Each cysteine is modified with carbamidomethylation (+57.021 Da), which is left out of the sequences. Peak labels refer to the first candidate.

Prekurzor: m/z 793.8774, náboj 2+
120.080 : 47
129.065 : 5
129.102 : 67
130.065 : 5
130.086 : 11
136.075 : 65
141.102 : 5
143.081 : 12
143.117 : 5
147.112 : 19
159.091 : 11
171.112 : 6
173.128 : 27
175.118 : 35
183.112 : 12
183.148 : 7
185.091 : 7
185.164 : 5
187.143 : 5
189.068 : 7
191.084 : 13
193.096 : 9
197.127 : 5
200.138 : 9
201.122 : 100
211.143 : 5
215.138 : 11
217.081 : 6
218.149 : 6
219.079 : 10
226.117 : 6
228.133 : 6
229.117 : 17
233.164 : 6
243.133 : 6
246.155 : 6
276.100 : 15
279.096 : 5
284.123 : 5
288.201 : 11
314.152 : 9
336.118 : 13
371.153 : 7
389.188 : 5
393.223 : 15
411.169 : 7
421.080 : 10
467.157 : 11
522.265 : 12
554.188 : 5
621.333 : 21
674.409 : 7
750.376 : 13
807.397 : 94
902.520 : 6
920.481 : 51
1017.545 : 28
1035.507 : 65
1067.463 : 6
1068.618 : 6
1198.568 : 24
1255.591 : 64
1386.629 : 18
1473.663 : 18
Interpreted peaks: {"175.118": "y1", "246.155": "y2", "393.223": "y3", "522.265": "y4", "621.333": "y5", "750.376": "y6", "807.397": "y7", "920.481": "y8", "1035.507": "y9", "1198.568": "y10", "1255.591": "y11", "1386.629": "y12", "1473.663": "y13", "201.122": "b2", "389.188": "b4", "183.112": "b2-H2O", "314.152": "b3-H2O", "173.128": "a2", "143.117": "internal LG-CO", "171.112": "internal LG", "189.068": "internal MG", "191.084": "internal SM-CO", "219.079": "internal SM", "229.117": "internal DL", "276.100": "internal SMG", "279.096": "internal YD", "336.118": "internal GYD", "467.157": "internal MGYD", "120.080": "Imm-F", "136.075": "Imm-Y"}
Putative peptide: ISMGYDLGEVEFAR
Match confidence: 0.99
Runners-up: nothing close
PTMs: none
Calculated mass: 1585.7446 Da
Mass error: -2.8 ppm
Source protein: Alpha-actinin-3 (Actn3, O88990)
Location: 789-802
Protein's organism: Mus musculus
Order not shown by the fragments: none

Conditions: Origin (species): Mus musculus. Proteolytic enzyme: trypsin. Instrument: Q Exactive HF (fragmentation by HCD).